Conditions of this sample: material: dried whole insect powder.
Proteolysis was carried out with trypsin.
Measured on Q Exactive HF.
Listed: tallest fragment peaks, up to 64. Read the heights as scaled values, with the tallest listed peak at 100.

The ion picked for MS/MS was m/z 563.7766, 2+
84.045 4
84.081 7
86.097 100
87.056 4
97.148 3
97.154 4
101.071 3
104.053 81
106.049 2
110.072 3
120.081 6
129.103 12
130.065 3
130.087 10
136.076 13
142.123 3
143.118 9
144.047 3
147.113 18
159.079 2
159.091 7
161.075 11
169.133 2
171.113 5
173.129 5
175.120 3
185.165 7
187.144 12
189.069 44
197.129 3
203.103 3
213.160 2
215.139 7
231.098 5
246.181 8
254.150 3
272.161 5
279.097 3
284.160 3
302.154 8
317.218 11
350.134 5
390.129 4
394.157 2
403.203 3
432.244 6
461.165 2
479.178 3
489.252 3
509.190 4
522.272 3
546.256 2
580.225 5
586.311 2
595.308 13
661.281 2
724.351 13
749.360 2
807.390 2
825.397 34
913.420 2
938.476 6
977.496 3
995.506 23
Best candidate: MGLTEYDAVK (0.99)
Monoisotopic mass: 1125.5376 Da | Precursor mass error: +0.9 ppm | Explained intensity: 84% | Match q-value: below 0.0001 | Source protein: arginine kinase (GEV33_003663, A0A8J6LH90) | Position in protein: 330-339
Identified fragments: 147.113 (y1), 246.181 (y2), 317.218 (y3), 432.244 (y4), 595.308 (y5), 724.351 (y6), 825.397 (y7), 938.476 (y8), 995.506 (y9), 189.069 (b2), 302.154 (b3), 403.203 (b4), 129.103 (y1-18), 130.087 (y1-17), 807.390 (y7-18), 977.496 (y9-18), 489.252 (y9-18^2+), 161.075 (a2), 143.118 (GL-28 internal), 171.113 (GL internal), 187.144 (LT-28 internal), 197.129 (LT-18 internal), 203.103 (TE-28 internal), 215.139 (LT internal), 231.098 (TE internal), 254.150 (GLT-18 internal), 272.161 (GLT internal), 279.097 (YD internal), 350.134 (YDA internal), 479.178 (EYDA internal), 509.190 (TEYD internal), 84.045 (Imm-E-18), 84.081 (Imm-K-17), 86.097 (Imm-L/I), 104.053 (Imm-M), 136.076 (Imm-Y)